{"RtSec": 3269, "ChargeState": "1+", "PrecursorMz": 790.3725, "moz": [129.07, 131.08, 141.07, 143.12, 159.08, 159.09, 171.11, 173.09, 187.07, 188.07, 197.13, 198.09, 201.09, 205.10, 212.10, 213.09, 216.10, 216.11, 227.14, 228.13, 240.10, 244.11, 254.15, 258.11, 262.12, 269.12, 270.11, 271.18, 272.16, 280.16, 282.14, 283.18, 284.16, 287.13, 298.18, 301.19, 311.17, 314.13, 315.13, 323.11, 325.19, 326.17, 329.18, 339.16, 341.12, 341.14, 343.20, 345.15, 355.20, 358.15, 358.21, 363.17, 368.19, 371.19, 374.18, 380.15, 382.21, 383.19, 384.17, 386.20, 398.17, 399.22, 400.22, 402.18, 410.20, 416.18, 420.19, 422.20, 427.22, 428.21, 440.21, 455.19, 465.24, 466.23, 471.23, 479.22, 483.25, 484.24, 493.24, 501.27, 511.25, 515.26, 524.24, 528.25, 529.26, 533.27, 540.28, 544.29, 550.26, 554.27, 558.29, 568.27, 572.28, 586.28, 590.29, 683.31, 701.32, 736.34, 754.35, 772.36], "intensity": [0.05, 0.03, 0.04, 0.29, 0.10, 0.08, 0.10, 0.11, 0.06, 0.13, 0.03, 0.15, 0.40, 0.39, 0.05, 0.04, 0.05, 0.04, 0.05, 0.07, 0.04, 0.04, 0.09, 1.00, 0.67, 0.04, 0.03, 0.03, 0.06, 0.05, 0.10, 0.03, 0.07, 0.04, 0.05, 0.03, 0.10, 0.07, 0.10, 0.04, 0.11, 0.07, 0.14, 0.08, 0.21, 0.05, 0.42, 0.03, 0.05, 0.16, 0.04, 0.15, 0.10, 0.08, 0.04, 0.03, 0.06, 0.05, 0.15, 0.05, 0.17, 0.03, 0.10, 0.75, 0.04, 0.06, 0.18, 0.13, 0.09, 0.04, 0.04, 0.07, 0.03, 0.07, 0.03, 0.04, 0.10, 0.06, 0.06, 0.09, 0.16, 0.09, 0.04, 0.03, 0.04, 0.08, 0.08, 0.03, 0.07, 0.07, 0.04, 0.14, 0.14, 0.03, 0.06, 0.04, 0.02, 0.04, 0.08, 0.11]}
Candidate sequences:
1. AEGIGTGW 99%
Elemental formula: C35H51N9O12 | Cleavages seen: 6 of 7
Labelled peaks: 258.11 b3; 402.18 y4-H2O; 262.12 y2; 343.20 a4; 201.09 b2; 205.10 y1; 143.12 internal-GI-CO; 420.19 y4; 511.25 b6-H2O; 198.09 internal-GTG-H2O; 363.17 y3; 568.27 b7-H2O; 329.18 internal-GIGT; 572.28 y6-H2O; 173.09 a2; 772.36 p-H2O; 171.11 internal-GI; 159.08 internal-GT; 400.22 a5; 515.26 y5-H2O; 254.15 internal-IGT-H2O; 501.27 a6; 371.19 b4; 533.27 y5; 159.09 imm. W; 228.13 internal-GIG; 590.29 y6; 187.07 internal-EG; 272.16 internal-IGT; 216.10 internal-GTG; 410.20 b5-H2O; 558.29 a7; 529.26 b6; 428.21 b5; 244.11 y2-H2O; 141.07 internal-GT-H2O; 586.28 b7; 345.15 y3-H2O; 131.08 internal-GT-CO; 701.32 y7-H2O

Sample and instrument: Material from Homo sapiens was analysed. The sample: strain: C8166; material: T cell line cells; treatment: HIV-1 IIIB infection; extract: HLA class I-bound peptides (W6/32 immunoprecipitation). The peptides were measured without protease digestion. Mass spectrometer used: Orbitrap Fusion Lumos.